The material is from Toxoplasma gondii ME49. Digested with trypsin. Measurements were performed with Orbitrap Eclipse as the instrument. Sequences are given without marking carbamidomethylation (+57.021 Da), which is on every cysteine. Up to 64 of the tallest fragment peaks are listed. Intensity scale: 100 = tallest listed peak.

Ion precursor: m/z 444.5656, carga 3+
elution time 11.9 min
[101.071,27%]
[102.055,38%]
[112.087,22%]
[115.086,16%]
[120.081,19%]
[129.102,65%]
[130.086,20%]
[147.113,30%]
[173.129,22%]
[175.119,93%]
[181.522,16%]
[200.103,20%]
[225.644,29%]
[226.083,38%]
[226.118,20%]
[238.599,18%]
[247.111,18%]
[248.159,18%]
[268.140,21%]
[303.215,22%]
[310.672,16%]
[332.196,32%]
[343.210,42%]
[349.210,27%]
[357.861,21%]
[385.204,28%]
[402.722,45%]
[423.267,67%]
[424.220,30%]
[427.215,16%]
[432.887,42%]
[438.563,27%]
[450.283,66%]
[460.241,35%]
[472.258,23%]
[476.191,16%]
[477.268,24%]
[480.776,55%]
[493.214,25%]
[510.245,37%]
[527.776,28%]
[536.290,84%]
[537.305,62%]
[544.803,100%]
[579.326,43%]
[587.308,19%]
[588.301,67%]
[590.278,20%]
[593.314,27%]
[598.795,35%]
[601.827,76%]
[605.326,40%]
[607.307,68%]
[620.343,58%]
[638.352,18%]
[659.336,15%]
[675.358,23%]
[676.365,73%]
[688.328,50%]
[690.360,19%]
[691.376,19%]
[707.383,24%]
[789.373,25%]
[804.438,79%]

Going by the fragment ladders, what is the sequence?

Precursor: m/z 444.5656; charge: 3+; neutral mass: 1330.675 Da.

In the y series, reading runs from the C-terminus and begins at water plus a proton (19.018):
y1 175.119: +156.101 = R
y2 303.215: +128.096 = K
y3 450.283: +147.068 = F
y4 579.326: +129.043 = E
y5 707.383: +128.057 = Q
y6 804.438: +97.055 = P
What is left from the last y ion to MH+: 527.24 = residues not identified by this step

Putting the steps together: <527.24>PQEFKR. This is not a full sequence.

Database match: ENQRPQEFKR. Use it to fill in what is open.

527.24 = ENQR (calculated 527.245)
Peptide mass: 1330.674 Da (calculated).

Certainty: 0.99
Assignments:
175.119 y1
303.215 y2
450.283 y3
225.644 y3++
579.326 y4
707.383 y5
804.438 y6
402.722 y6++
480.776 y7++
544.803 y8++
601.827 y9++
690.360 y5-NH3
472.258 y7-NH3++
536.290 y8-NH3++
593.314 y9-NH3++
226.083 b2-H2O
510.245 b4-H2O
102.055 a1
438.563 p-H2O+++
226.118 internal-PQ
101.071 imm(Q)
112.087 imm(R-NH3)
120.081 imm(F)